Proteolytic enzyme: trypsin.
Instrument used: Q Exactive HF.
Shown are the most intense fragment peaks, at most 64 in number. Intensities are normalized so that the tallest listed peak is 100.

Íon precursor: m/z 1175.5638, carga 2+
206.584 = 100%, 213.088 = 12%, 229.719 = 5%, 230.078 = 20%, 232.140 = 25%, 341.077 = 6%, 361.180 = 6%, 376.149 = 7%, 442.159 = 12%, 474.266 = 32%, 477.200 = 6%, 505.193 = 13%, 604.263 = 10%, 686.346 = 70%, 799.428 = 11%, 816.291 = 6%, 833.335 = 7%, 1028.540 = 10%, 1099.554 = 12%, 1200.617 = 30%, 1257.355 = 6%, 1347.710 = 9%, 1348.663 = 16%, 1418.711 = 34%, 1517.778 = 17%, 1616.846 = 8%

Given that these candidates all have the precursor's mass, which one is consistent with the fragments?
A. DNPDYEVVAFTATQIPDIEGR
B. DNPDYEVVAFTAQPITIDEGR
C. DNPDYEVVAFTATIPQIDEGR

Choose A, DNPDYEVVAFTATQIPDIEGR. b and y ions with a match: 15 for A, 12 for B and 12 for C.

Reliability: high
Interpreted peaks: 213.088: int PD, 230.078: b(2), 232.140: y(2), 361.180: y(3), 376.149: int PDY, 442.159: b(4), 474.266: y(4), 505.193: int PDYE, 604.263: int PDYEV, 686.346: y(6), 799.428: y(7), 816.291: b(7)-NH3, 833.335: b(7), 1028.540: y(9), 1099.554: y(10), 1200.617: y(11), 1347.710: y(12), 1418.711: y(13), 1517.778: y(14), 1616.846: y(15)